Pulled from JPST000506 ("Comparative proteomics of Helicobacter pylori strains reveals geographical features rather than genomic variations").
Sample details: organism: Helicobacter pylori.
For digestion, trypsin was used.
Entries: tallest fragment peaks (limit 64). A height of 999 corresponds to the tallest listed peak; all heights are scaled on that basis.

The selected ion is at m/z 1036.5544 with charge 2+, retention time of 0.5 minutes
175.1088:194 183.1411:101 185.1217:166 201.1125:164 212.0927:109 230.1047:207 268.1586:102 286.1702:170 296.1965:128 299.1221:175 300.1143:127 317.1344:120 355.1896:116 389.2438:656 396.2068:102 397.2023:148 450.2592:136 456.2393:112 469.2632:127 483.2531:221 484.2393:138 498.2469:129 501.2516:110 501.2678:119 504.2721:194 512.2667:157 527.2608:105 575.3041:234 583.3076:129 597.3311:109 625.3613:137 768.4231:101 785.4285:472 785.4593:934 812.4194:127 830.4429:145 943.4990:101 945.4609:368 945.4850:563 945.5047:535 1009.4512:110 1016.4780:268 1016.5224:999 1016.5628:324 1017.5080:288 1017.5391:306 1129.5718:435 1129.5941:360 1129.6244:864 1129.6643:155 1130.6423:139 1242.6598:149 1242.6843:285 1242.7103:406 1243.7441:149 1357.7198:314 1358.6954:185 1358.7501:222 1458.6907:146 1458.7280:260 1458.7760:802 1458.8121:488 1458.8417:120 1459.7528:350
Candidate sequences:
  LATQSITDLLAC(cam)PIADTIR [0.99]
Chemical formula: C89H154N24O30S; Calculated mass: 2071.0983 Da; Intensity explained: 39%; Backbone bonds with an ion: 11 of 18; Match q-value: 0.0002; Protein's organism: Helicobacter pylori
Ion assignments: y3 at 389.2438, y4 at 504.2721, y5 at 575.3041, y7 at 785.4593, y8 at 945.4850, y9 at 1016.5224, y10 at 1129.5941, y11 at 1242.6843, y12 at 1357.7198, y13 at 1458.7760, b5 at 501.2678, b9 at 943.4990, y7-17 at 768.4231, b4-17 at 397.2023, b5-18 at 483.2531, b5-17 at 484.2393, b6-17 at 597.3311, b8-18 at 812.4194